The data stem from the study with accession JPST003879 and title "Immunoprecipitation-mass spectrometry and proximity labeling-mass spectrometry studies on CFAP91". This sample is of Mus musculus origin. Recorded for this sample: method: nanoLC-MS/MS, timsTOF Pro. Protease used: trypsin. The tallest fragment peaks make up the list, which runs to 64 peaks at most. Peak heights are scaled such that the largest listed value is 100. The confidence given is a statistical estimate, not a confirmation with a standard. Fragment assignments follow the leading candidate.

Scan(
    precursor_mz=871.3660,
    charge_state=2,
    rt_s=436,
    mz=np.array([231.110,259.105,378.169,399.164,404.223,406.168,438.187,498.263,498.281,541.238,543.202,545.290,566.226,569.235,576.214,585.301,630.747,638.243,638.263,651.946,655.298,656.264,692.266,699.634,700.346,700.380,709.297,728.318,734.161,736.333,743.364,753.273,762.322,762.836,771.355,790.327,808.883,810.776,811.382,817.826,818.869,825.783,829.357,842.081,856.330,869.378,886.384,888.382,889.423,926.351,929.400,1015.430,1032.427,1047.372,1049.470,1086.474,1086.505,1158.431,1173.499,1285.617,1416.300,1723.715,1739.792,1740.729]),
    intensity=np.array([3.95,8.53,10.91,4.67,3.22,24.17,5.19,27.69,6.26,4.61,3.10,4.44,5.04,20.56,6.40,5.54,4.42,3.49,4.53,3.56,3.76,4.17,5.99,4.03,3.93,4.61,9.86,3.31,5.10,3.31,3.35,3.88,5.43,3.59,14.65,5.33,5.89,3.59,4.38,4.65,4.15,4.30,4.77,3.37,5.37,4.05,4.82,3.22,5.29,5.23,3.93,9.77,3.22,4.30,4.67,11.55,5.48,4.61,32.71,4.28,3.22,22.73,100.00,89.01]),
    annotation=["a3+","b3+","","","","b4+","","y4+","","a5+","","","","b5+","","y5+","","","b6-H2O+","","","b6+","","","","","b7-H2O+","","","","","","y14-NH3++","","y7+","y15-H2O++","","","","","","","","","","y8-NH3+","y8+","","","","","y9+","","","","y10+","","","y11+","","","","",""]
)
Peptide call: (+57.02)-SGGFYSAEDADSPPER (confidence 75%) / none of these (confidence 25%)